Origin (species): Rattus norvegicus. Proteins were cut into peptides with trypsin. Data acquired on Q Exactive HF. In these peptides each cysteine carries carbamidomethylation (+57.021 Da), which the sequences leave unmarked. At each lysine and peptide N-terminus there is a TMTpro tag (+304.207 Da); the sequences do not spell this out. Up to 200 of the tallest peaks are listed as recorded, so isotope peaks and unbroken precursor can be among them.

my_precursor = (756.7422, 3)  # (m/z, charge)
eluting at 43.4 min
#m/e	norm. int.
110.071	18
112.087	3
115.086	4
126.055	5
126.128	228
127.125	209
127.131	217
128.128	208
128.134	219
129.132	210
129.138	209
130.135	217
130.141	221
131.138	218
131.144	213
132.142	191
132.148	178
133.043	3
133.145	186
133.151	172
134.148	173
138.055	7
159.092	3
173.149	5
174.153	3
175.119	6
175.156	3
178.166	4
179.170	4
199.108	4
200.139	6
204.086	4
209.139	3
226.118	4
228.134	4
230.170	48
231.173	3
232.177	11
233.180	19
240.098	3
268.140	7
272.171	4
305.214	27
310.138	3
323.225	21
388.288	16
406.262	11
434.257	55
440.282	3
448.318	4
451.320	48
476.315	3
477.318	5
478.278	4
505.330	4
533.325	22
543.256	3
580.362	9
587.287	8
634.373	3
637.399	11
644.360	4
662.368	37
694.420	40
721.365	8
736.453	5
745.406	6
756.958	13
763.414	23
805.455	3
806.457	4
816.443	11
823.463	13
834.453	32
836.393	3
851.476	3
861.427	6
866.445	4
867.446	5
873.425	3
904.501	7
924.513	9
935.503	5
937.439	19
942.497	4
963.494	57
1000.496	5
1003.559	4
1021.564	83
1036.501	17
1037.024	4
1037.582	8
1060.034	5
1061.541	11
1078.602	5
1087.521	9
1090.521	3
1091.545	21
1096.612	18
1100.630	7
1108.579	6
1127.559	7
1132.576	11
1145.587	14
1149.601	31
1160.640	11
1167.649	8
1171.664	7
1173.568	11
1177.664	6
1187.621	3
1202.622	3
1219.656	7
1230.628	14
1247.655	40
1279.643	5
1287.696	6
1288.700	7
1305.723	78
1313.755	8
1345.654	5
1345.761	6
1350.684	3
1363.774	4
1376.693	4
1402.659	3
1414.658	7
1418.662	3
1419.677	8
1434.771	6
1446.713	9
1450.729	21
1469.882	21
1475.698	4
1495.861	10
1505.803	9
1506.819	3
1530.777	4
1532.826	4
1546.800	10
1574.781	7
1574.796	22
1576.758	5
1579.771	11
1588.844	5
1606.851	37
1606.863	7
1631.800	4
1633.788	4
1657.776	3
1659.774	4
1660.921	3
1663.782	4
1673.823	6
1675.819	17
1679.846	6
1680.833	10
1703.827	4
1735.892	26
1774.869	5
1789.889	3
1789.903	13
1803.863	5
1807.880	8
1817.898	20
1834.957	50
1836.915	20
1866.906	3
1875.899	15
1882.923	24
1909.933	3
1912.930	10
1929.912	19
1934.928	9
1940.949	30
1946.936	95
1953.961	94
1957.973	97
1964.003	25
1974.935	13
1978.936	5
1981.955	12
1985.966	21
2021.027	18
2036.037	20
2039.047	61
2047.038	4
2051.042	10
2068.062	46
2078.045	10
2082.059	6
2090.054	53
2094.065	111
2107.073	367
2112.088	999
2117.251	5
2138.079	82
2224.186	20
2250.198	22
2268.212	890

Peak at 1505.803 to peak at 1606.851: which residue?
The observed gap, 101.048, agrees with the residue mass of threonine (T), 101.048.

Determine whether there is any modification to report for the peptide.
No, none to report.

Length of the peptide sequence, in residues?
Length: 14 residues.

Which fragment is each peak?
112.087 is immonium R-NH3 | 126.128 is tag reporter | 127.125 is tag reporter | 127.131 is tag reporter | 128.128 is tag reporter | 128.134 is tag reporter | 129.132 is tag reporter | 129.138 is tag reporter | 130.135 is tag reporter | 130.141 is tag reporter | 131.138 is tag reporter | 131.144 is tag reporter | 132.142 is tag reporter | 132.148 is tag reporter | 133.145 is tag reporter | 133.151 is tag reporter | 134.148 is tag reporter | 159.092 is immonium W | 305.214 is whole tag | 406.262 is a1 | 434.257 is b1 | 451.320 is y1 | 505.330 is a2 | 533.325 is b2 | 634.373 is a3 | 637.399 is y2 | 644.360 is b3-H2O | 662.368 is b3 | 694.420 is y3 | 745.406 is b4-H2O | 763.414 is b4 | 805.455 is y4-H2O | 806.457 is a5 | 816.443 is b5-H2O | 823.463 is y4 | 834.453 is b5 | 924.513 is y5 | 935.503 is a6 | 963.494 is b6 | 1003.559 is y6-H2O | 1021.564 is y6 | 1091.545 is b7 | 1160.640 is y7-NH3 | 1177.664 is y7 | 1219.656 is a8 | 1230.628 is b8-NH3 | 1247.655 is b8 | 1288.700 is y8-NH3 | 1305.723 is y8 | 1434.771 is y9 | 1505.803 is y10 | 1506.819 is y10 M+1 | 1546.800 is a11 | 1574.796 is b11 | 1588.844 is y11-H2O | 1606.851 is y11 | 1735.892 is y12 | 1789.903 is a13 | 1817.898 is b13 | 1834.957 is y13 | 2268.212 is prec

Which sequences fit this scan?
1) EVETAEQRPTEGWK: 99%

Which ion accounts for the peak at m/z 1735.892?
Ion y12 is the peak at m/z 1735.892: the last 12 residues (ETAEQRPTEGWK), charge 1+.